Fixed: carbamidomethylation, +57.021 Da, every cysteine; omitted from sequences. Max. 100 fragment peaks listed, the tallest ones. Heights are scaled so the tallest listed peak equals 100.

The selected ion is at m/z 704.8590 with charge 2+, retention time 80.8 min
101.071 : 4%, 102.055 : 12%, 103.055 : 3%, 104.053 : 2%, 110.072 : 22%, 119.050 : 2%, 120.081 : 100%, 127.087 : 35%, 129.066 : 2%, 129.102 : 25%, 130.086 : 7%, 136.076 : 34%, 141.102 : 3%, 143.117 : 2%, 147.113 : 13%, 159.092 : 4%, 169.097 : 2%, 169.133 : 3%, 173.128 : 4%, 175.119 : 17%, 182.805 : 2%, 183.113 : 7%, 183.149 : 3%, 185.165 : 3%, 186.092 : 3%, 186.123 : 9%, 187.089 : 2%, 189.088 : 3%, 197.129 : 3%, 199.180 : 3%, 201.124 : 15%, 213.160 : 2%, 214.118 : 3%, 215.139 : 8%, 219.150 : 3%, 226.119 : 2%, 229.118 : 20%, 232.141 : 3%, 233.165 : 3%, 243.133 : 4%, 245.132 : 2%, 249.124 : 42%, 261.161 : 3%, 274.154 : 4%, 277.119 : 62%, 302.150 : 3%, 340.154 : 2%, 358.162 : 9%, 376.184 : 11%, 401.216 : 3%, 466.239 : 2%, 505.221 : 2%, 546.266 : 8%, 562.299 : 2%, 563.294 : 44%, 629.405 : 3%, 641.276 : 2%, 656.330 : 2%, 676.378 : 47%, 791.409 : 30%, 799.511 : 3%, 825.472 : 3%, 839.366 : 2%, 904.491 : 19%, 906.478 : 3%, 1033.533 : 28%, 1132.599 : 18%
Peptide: FEVELDLPSFGR (fair) / FEVEIDLPSFGR (speculative)
Observed mass: 1407.703 Da
Ions assigned, assuming the first:
y1	175.119
y2	232.141
y4	466.239
y5	563.294
y6	676.378
y7	791.409
y8	904.491
y9	1033.533
y10	1132.599
b2	277.119
b3	376.184
y5-NH3	546.266
a2	249.124
int EV-CO	201.124
int EL-CO	215.139
int EV	229.118
int EL	243.133
int EVE	358.162
immonium E	102.055
immonium F	120.081

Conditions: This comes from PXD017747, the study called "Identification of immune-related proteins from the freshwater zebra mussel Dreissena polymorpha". organism=Dreissena polymorpha. Digested with trypsin. Instrument of acquisition: Q Exactive HF.